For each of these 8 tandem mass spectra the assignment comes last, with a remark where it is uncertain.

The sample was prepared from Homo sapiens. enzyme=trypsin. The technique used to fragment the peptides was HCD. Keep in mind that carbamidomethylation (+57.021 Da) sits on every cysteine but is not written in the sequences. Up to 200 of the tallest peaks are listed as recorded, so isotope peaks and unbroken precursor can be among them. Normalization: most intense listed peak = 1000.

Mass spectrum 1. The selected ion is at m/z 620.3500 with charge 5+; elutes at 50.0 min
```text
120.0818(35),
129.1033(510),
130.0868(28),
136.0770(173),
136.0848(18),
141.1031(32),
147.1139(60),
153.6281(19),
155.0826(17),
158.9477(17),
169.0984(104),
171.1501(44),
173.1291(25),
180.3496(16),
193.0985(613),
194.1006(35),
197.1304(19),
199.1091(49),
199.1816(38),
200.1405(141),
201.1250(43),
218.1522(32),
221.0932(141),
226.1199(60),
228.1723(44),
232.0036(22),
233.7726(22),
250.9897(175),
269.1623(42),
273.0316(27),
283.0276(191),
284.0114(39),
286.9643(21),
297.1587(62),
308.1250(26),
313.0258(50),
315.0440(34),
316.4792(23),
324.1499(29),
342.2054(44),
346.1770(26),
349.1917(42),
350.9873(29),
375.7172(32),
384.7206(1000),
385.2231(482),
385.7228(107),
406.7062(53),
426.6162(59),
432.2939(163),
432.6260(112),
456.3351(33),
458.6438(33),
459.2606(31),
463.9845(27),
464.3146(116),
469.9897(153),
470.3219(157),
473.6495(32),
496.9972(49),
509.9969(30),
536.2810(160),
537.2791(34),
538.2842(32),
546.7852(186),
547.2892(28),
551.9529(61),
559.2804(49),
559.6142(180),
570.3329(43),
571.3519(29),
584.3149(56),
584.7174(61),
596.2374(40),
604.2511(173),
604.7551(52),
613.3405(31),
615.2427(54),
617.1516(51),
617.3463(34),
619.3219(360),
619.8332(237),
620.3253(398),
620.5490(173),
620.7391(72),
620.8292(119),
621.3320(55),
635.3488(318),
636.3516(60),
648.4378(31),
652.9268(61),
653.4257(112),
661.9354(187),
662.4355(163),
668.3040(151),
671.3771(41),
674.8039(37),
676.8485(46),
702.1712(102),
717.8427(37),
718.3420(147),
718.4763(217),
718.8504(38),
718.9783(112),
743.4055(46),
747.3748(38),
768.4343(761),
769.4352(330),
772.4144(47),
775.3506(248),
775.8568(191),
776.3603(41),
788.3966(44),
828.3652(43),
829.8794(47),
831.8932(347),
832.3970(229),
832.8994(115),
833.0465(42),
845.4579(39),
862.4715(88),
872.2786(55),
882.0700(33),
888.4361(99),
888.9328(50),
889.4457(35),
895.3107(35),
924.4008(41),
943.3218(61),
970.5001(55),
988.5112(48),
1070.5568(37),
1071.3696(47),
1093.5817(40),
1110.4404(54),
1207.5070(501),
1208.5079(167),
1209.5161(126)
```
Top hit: KAKKPALVAKSSILLDVKPWDDETDMAK - 0.90
Modifications: none
Taxon: Homo sapiens
Precursor neutral mass: 3096.714 Da
Order taken from the database: K1-A2, P5-I13, W20-D25
Fragment matches:
| m/z | ion |
|---|---|
| 147.1139 | y1+ |
| 218.1522 | y2+ |
| 349.1917 | y3+ |
| 1110.4404 | y9+ |
| 1207.5070 | y10+ |
| 604.2511 | y10++ |
| 668.3040 | y11++ |
| 717.8427 | y12++ |
| 775.3506 | y13++ |
| 831.8932 | y14++ |
| 888.4361 | y15++ |
| 200.1405 | b2+ |
| 456.3351 | b4+ |
| 661.9354 | b13++ |
| 718.4763 | b14++ |
| 882.0700 | b17++ |
| 129.1033 | y1-H2O+ |
| 130.0868 | y1-NH3+ |
| 201.1250 | y2-NH3+ |
| 652.9268 | b13-H2O++ |
| 653.4257 | b13-NH3++ |
| 342.2054 | int(LLD) |
| 604.7551 | y10++ 13C |
| 662.4355 | b13++ 13C |
| 718.9783 | b14++ 13C |
| 775.8568 | y13++ 13C |
| 776.3603 | y13++ 13C2 |
| 832.3970 | y14++ 13C |
| 832.8994 | y14++ 13C2 |
| 888.9328 | y15++ 13C |
| 1208.5079 | y10+ 13C |
| 1209.5161 | y10+ 13C2 |

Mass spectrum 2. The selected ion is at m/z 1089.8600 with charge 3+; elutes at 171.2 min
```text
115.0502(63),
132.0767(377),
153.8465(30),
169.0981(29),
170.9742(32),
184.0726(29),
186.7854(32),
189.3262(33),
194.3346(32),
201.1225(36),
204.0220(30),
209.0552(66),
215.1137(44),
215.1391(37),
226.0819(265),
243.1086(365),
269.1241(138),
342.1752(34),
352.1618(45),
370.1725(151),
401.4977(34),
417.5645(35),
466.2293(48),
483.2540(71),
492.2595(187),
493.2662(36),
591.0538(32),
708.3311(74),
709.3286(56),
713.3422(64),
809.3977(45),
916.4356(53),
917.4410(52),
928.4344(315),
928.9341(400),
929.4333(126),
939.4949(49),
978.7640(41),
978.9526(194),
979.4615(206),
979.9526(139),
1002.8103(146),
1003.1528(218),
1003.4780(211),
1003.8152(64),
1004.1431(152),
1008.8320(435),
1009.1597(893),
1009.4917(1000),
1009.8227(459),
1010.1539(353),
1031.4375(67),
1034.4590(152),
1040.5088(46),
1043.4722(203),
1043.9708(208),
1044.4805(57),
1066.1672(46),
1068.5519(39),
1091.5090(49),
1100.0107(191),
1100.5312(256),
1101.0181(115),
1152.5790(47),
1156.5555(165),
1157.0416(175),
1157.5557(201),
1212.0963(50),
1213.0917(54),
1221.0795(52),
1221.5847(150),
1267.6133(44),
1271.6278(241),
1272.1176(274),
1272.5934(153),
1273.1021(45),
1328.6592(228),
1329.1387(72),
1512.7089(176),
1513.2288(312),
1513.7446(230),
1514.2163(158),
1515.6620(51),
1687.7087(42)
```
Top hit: NQPGNTLTEILETPATAQQEVDHATDMVSR via the M+1 peak - 0.85 / something else - 0.15
Modifications: none
Taxon: Homo sapiens
Precursor neutral mass: 3266.558 Da (M+1 peak)
Order taken from the database: N1-Q2, P3-L7, P14-A17, Q18-V21, H23-A24, T25-D26, M27-R30
Fragment matches:
| m/z | ion |
|---|---|
| 492.2595 | y4+ |
| 708.3311 | y6+ |
| 916.4356 | y8+ |
| 1031.4375 | y9+ |
| 1515.6620 | y13+ |
| 928.4344 | y17++ |
| 978.9526 | y18++ |
| 1043.4722 | y19++ |
| 1100.0107 | y20++ |
| 1156.5555 | y21++ |
| 1221.0795 | y22++ |
| 1271.6278 | y23++ |
| 1512.7089 | y28++ |
| 243.1086 | b2+ |
| 1068.5519 | b10+ |
| 1034.4590 | y19-H2O++ |
| 1091.5090 | y20-NH3++ |
| 1212.0963 | y22-H2O++ |
| 226.0819 | b2-NH3+ |
| 215.1137 | a2+ |
| 269.1241 | int(PGN) |
| 352.1618 | int(VDH) |
| 370.1725 | int(PGNT) |
| 483.2540 | int(PGNTL) |
| 493.2662 | y4+ 13C |
| 709.3286 | y6+ 13C |
| 917.4410 | y8+ 13C |
| 928.9341 | y17++ 13C |
| 929.4333 | y17++ 13C2 |
| 979.4615 | y18++ 13C |
| 1043.9708 | y19++ 13C |
| 1044.4805 | y19++ 13C2 |
| 1221.5847 | y22++ 13C |

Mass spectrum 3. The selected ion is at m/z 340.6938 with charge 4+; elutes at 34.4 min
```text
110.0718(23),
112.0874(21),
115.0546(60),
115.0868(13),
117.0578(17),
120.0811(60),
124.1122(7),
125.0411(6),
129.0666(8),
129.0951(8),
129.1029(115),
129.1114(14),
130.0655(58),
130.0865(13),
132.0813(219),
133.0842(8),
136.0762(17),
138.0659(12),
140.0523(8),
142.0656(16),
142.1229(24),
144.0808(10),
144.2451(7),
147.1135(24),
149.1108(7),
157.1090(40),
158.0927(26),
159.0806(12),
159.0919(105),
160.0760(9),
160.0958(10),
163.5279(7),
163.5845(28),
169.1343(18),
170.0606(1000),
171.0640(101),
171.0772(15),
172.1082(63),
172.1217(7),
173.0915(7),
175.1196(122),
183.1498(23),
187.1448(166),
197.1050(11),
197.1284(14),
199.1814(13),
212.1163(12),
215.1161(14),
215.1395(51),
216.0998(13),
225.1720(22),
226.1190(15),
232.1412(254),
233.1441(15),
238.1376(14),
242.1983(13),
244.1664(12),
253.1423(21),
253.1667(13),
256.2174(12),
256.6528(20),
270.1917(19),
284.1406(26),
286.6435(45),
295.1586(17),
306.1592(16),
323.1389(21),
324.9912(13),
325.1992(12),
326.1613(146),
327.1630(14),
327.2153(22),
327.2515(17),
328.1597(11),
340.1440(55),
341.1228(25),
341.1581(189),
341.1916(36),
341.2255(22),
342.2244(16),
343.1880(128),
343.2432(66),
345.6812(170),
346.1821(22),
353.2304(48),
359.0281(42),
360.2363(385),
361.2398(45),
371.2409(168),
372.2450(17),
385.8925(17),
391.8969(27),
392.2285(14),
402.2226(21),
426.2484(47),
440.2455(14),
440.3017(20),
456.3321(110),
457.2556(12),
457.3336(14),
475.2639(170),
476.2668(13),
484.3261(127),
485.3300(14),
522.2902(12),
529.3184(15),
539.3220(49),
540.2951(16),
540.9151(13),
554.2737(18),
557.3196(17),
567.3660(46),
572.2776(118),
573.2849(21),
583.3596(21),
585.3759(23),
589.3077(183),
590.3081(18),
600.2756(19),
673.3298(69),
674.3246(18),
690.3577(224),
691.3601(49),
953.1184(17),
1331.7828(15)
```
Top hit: VN(deam)KITITNDKGR - 0.90
Modifications: deamidation on N2
Taxon: Homo sapiens
Precursor neutral mass: 1358.746 Da
Order taken from the database: V1-T5
Fragment matches:
| m/z | ion |
|---|---|
| 175.1196 | y1+ |
| 232.1412 | y2+ |
| 360.2363 | y3+ |
| 475.2639 | y4+ |
| 238.1376 | y4++ |
| 159.0919 | y4+++ |
| 589.3077 | y5+ |
| 295.1586 | y5++ |
| 197.1050 | y5+++ |
| 690.3577 | y6+ |
| 345.6812 | y6++ |
| 402.2226 | y7++ |
| 157.1090 | y1-H2O+ |
| 158.0927 | y1-NH3+ |
| 215.1161 | y2-NH3+ |
| 342.2244 | y3-H2O+ |
| 172.1082 | y3-NH3++ |
| 457.2556 | y4-H2O+ |
| 572.2776 | y5-NH3+ |
| 286.6435 | y5-NH3++ |
| 673.3298 | y6-NH3+ |
| 539.3220 | b5-H2O+ |
| 112.0874 | Imm-R-NH3 |
| 233.1441 | y2+ 13C |
| 346.1821 | y6++ 13C |
| 361.2398 | y3+ 13C |
| 476.2668 | y4+ 13C |
| 573.2849 | y5-NH3+ 13C |
| 590.3081 | y5+ 13C |
| 691.3601 | y6+ 13C |

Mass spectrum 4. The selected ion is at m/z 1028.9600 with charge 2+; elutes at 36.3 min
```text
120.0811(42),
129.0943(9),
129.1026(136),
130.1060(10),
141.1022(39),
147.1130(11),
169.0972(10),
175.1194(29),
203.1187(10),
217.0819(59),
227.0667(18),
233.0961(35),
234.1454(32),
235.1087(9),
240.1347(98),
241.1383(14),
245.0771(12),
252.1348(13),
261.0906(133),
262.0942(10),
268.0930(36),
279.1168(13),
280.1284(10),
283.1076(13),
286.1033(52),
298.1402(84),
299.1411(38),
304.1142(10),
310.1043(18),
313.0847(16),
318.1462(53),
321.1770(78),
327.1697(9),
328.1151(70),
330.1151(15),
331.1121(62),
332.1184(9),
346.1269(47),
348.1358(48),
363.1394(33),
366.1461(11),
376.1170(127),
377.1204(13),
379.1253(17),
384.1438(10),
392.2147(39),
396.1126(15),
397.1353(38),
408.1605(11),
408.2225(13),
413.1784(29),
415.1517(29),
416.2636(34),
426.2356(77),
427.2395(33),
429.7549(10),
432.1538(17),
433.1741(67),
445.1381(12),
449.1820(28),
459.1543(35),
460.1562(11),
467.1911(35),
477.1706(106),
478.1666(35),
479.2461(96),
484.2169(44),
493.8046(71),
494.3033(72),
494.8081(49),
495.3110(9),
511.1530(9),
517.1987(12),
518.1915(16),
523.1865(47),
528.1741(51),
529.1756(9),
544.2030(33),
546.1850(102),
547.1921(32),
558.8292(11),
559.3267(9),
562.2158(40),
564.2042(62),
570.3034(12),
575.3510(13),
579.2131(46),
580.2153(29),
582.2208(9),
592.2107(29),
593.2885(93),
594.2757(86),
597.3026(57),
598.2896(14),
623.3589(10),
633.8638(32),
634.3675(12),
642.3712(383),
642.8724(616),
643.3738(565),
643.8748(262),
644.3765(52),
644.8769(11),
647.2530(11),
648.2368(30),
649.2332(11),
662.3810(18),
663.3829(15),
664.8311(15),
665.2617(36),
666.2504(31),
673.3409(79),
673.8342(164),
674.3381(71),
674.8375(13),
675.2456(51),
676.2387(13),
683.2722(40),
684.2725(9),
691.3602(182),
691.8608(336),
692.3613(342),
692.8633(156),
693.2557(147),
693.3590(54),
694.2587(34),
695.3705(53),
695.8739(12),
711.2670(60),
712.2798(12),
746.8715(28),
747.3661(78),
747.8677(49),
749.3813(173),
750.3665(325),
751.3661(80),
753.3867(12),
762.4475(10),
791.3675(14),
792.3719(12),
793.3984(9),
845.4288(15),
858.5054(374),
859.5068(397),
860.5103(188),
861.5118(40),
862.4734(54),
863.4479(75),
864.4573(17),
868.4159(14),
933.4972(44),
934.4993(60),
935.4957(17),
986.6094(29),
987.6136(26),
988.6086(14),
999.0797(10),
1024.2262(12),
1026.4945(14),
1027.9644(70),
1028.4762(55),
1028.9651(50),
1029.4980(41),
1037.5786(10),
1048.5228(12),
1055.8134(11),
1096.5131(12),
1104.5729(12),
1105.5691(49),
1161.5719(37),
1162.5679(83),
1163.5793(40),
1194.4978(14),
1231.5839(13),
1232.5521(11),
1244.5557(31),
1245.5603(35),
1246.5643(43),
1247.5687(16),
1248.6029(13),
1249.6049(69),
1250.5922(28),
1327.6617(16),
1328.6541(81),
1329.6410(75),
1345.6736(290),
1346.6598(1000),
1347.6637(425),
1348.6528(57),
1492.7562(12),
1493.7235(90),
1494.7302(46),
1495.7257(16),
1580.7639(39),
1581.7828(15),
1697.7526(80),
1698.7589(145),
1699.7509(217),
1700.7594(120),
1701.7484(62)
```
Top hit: MEDTSFPSGGN(deam)AIGVNSASSK - 0.95
Modifications: deamidation on N11
Taxon: Homo sapiens
Precursor neutral mass: 2055.905 Da
Order taken from the database: M1-E2
Fragment matches:
| m/z | ion |
|---|---|
| 147.1130 | y1+ |
| 234.1454 | y2+ |
| 321.1770 | y3+ |
| 392.2147 | y4+ |
| 479.2461 | y5+ |
| 593.2885 | y6+ |
| 692.3613 | y7+ |
| 749.3813 | y8+ |
| 862.4734 | y9+ |
| 933.4972 | y10+ |
| 1048.5228 | y11+ |
| 1162.5679 | y13+ |
| 1249.6049 | y14+ |
| 1346.6598 | y15+ |
| 673.8342 | y15++ |
| 1493.7235 | y16+ |
| 747.3661 | y16++ |
| 1580.7639 | y17+ |
| 261.0906 | b2+ |
| 376.1170 | b3+ |
| 477.1706 | b4+ |
| 564.2042 | b5+ |
| 711.2670 | b6+ |
| 129.1026 | y1-H2O+ |
| 845.4288 | y9-NH3+ |
| 1231.5839 | y14-H2O+ |
| 1328.6541 | y15-H2O+ |
| 1329.6410 | y15-NH3+ |
| 664.8311 | y15-H2O++ |
| 459.1543 | b4-H2O+ |
| 546.1850 | b5-H2O+ |
| 693.2557 | b6-H2O+ |
| 233.0961 | a2+ |
| 683.2722 | a6+ |
| 1028.9651 | prec++ |
| 286.1033 | int(DTS-H2O) |
| 304.1142 | int(DTS) |
| 328.1151 | int(EDT-H2O) |
| 346.1269 | int(EDT) |
| 120.0811 | Imm-F |
| 130.1060 | y1-H2O+ 13C |
| 262.0942 | b2+ 13C |
| 377.1204 | b3+ 13C |
| 460.1562 | b4-H2O+ 13C |
| 547.1921 | b5-H2O+ 13C |
| 674.3381 | y15++ 13C |
| 674.8375 | y15++ 13C2 |
| 684.2725 | a6+ 13C |
| 693.3590 | y7+ 13C |
| 694.2587 | b6-H2O+ 13C |
| 747.8677 | y16++ 13C |
| 1163.5793 | y13+ 13C |
| 1347.6637 | y15+ 13C |
| 1494.7302 | y16+ 13C |
| 1495.7257 | y16+ 13C2 |

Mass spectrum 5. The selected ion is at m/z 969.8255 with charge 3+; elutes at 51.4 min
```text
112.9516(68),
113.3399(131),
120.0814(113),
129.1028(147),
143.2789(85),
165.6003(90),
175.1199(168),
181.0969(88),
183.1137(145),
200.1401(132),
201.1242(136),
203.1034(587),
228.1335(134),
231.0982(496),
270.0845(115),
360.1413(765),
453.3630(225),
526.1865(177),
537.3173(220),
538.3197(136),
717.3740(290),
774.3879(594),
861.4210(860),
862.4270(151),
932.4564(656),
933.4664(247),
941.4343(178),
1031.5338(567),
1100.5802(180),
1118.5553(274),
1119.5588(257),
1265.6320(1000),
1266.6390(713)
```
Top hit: TEEVKQDKDDIINIFSVASGHLYER via the M+1 peak - 0.90
Modifications: none
Taxon: Homo sapiens
Precursor neutral mass: 2906.455 Da (M+1 peak)
Order taken from the database: T1-E2, V4-I14, H21-E24
Fragment matches:
| m/z | ion |
|---|---|
| 175.1199 | y1+ |
| 717.3740 | y5+ |
| 774.3879 | y6+ |
| 861.4210 | y7+ |
| 932.4564 | y8+ |
| 1031.5338 | y9+ |
| 1118.5553 | y10+ |
| 1265.6320 | y11+ |
| 231.0982 | b2+ |
| 360.1413 | b3+ |
| 203.1034 | a2+ |
| 200.1401 | int(IN-CO) |
| 228.1335 | int(IN) |
| 120.0814 | Imm-F |
| 862.4270 | y7+ 13C |
| 933.4664 | y8+ 13C |
| 1119.5588 | y10+ 13C |
| 1266.6390 | y11+ 13C |

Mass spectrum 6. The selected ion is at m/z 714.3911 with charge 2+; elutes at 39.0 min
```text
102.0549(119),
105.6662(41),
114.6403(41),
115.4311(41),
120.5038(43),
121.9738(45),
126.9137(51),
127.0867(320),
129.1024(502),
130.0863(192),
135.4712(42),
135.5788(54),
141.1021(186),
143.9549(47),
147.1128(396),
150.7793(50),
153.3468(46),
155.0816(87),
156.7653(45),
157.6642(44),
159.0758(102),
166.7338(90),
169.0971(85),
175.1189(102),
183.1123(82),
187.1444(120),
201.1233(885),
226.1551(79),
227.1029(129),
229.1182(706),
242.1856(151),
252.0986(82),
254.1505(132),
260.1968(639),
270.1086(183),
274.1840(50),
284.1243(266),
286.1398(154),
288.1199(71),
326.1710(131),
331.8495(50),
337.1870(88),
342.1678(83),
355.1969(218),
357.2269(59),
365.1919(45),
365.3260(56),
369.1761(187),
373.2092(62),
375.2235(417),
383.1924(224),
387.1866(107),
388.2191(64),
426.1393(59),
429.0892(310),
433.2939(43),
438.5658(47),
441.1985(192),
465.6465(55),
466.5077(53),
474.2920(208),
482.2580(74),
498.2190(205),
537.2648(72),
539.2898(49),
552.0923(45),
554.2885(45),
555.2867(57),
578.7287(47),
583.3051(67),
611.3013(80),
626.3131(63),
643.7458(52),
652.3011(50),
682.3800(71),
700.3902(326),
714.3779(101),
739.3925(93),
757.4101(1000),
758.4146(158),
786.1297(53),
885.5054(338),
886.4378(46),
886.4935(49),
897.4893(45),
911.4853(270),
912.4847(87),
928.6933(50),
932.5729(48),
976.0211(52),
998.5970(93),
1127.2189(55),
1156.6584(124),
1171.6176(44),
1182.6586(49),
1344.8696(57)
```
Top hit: (carb)-VEGTLKGPEVDLK - 0.80 / VEGTLK(carb)GPEVDLK - 0.15
The site of the modification is ambiguous.
Taxon: Homo sapiens
Precursor neutral mass: 1426.768 Da
Fragment matches (first sequence):
| m/z | ion |
|---|---|
| 147.1128 | y1+ |
| 260.1968 | y2+ |
| 375.2235 | y3+ |
| 474.2920 | y4+ |
| 700.3902 | y6+ |
| 757.4101 | y7+ |
| 885.5054 | y8+ |
| 998.5970 | y9+ |
| 1156.6584 | y11+ |
| 129.1024 | y1-H2O+ |
| 130.0863 | y1-NH3+ |
| 242.1856 | y2-H2O+ |
| 682.3800 | y6-H2O+ |
| 739.3925 | y7-H2O+ |
| 270.1086 | int(EGT-H2O) |
| 284.1243 | int(GPE) |
| 288.1199 | int(EGT) |
| 326.1710 | int(PEV) |
| 383.1924 | int(GPEV) |
| 441.1985 | int(PEVD) |
| 102.0549 | Imm-E |
| 758.4146 | y7+ 13C |

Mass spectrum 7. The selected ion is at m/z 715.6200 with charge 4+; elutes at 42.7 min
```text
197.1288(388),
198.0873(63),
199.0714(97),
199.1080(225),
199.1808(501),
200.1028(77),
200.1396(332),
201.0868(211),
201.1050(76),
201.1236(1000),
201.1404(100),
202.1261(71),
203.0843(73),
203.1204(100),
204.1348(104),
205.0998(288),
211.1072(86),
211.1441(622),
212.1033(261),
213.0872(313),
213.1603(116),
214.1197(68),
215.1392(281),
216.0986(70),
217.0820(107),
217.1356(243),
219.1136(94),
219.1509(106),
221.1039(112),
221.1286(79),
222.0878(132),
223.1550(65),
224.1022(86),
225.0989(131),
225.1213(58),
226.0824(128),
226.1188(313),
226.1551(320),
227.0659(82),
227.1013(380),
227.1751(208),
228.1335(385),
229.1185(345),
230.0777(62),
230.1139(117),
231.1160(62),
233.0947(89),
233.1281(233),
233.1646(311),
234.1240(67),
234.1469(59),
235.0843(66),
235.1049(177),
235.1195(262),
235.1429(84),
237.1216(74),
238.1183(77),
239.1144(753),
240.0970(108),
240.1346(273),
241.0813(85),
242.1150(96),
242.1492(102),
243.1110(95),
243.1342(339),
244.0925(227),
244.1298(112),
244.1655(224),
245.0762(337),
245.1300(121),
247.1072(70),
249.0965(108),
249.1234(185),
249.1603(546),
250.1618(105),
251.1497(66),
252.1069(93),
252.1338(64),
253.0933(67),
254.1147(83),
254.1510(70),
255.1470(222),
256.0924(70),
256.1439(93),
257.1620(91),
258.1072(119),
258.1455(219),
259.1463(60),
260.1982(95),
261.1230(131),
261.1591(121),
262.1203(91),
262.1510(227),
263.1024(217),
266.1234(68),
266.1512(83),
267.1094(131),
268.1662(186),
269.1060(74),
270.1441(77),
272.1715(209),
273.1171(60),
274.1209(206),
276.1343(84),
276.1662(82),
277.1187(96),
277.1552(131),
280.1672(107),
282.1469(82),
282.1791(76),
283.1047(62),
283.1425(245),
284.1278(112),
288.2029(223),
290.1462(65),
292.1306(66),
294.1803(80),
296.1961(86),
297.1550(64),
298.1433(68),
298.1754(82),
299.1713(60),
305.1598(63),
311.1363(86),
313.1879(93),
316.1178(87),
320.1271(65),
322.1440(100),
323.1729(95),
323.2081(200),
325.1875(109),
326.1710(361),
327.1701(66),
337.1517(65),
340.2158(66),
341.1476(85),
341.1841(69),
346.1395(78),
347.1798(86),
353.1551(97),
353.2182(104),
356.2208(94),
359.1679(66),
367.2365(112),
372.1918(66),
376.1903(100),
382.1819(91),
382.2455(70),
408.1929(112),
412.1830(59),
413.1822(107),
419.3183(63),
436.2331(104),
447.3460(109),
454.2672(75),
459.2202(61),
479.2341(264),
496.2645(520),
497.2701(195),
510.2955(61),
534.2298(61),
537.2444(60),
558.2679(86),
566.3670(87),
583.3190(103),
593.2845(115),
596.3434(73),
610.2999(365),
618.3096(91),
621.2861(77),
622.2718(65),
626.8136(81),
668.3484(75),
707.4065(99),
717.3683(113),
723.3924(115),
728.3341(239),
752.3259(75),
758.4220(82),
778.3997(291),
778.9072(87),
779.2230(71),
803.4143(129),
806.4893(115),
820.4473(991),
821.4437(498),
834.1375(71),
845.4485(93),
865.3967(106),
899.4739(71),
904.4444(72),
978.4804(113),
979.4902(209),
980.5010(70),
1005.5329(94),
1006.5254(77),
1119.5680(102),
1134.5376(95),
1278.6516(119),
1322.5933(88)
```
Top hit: PIDKGPVVMAEDFLDINGQPINPHSR - 0.90
Modifications: none
Taxon: Homo sapiens
Precursor neutral mass: 2858.451 Da
Order taken from the database: P1-I2, P6-V7, M9-D12, F13-I16, G18-Q19, P23-H24, S25-R26
Fragment matches:
| m/z | ion |
|---|---|
| 262.1510 | y2+ |
| 496.2645 | y4+ |
| 610.2999 | y5+ |
| 723.3924 | y6+ |
| 820.4473 | y7+ |
| 1005.5329 | y9+ |
| 1119.5680 | y10+ |
| 211.1441 | b2+ |
| 326.1710 | b3+ |
| 454.2672 | b4+ |
| 256.1439 | b5++ |
| 707.4065 | b7+ |
| 806.4893 | b8+ |
| 626.8136 | b12++ |
| 382.1819 | y3-NH3+ |
| 479.2341 | y4-NH3+ |
| 593.2845 | y5-NH3+ |
| 803.4143 | y7-NH3+ |
| 618.3096 | b12-NH3++ |
| 298.1754 | a3+ |
| 497.2701 | y4+ 13C |
| 821.4437 | y7+ 13C |

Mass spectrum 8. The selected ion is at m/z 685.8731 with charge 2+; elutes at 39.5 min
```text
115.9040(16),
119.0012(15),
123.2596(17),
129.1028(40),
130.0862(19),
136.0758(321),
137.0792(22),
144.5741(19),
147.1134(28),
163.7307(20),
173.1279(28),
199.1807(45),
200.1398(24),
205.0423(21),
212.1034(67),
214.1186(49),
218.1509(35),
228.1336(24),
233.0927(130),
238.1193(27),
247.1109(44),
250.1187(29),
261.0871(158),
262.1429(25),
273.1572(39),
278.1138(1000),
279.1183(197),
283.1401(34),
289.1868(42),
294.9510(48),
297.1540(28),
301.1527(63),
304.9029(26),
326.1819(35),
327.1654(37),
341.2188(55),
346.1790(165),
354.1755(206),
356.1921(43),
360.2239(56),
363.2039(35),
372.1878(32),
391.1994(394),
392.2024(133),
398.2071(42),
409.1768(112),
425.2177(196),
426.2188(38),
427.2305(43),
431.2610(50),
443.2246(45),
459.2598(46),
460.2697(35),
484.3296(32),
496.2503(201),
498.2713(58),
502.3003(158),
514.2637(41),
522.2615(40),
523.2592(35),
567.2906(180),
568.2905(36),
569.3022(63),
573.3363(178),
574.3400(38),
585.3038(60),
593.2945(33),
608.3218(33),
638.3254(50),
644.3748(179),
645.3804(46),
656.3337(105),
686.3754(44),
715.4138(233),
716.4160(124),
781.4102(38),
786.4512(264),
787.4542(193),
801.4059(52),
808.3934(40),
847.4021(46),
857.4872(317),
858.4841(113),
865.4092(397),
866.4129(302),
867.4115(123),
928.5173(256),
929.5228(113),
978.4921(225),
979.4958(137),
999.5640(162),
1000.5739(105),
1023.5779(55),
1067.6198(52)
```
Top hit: (carb)-KQERAAAAAAAAAK - 0.90
Modifications: carbamylation on the N-terminus
Taxon: Homo sapiens
Precursor neutral mass: 1369.732 Da
Order taken from the database: K1-R4
Fragment matches:
| m/z | ion |
|---|---|
| 147.1134 | y1+ |
| 218.1509 | y2+ |
| 289.1868 | y3+ |
| 360.2239 | y4+ |
| 431.2610 | y5+ |
| 502.3003 | y6+ |
| 573.3363 | y7+ |
| 644.3748 | y8+ |
| 715.4138 | y9+ |
| 786.4512 | y10+ |
| 585.3038 | b4+ |
| 129.1028 | y1-H2O+ |
| 130.0862 | y1-NH3+ |
| 200.1398 | y2-H2O+ |
| 283.1401 | b2-NH3+ |
| 391.1994 | b7-NH3++ |
| 214.1186 | int(AAA) |
| 574.3400 | y7+ 13C |
| 645.3804 | y8+ 13C |
| 716.4160 | y9+ 13C |
| 787.4542 | y10+ 13C |